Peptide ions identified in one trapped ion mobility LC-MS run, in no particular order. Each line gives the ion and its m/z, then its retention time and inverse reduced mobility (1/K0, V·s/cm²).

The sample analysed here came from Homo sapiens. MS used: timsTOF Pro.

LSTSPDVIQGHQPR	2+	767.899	33.2	1.048
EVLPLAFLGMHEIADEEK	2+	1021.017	89.6	1.270
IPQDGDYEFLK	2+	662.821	55.1	0.976
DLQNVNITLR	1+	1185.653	55.7	1.334
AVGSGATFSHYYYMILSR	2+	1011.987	74.5	1.293
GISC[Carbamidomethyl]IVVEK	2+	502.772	39.4	0.851
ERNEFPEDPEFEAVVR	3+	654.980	61.3	0.860
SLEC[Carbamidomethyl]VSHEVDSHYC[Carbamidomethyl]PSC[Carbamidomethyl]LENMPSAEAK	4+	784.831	55.0	1.007
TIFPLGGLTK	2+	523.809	68.4	0.862
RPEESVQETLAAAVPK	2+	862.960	53.2	1.105
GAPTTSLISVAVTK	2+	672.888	58.0	0.972
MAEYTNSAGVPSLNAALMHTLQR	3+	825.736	74.3	1.040
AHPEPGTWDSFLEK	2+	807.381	55.9	1.047
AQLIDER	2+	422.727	25.5	0.790
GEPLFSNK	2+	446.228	29.9	0.792
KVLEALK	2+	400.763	20.4	0.793